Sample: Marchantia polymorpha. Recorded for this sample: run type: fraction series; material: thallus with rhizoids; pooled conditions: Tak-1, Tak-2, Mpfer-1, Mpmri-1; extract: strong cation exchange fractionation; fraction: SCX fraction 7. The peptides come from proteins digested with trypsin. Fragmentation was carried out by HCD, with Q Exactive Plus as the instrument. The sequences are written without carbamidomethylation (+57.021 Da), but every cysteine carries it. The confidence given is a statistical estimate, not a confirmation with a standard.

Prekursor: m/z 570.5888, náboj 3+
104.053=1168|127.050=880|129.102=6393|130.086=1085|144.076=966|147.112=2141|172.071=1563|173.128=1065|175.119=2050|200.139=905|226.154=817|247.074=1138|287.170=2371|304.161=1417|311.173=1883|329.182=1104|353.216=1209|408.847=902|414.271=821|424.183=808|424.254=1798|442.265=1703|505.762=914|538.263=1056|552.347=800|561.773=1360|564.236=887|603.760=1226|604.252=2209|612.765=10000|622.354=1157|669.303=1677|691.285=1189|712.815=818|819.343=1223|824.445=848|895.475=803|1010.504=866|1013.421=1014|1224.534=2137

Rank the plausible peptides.
NGNSLPNGHQEEEER, probability 99%

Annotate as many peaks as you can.
144.076 (a2+), 172.071 (b2+), 175.119 (y1+), 304.161 (y2+), 564.236 (y9++), 603.760 (y10-H2O++), 604.252 (y10-NH3++), 612.765 (y10++), 669.303 (y11++), 691.285 (y5+), 712.815 (y12++), 819.343 (y6+), 1013.421 (y8+), 1224.534 (y10+)

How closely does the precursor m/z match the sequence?
From the calculated m/z, 570.5873, an error of +2.6 ppm follows.

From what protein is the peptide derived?
Methylthioribose-1-phosphate isomerase (AXG93_1913s1270, A0A176WKY4), residues 389 to 403; the same sequence is also encoded elsewhere (other genes: 1).

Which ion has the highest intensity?
For m/z 612.765, the assignment is y10++: the last 10 residues (PNGHQEEEER), charge 2+.

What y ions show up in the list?
y1, y2, y5, y6, y8, y9, y10, y11 and y12.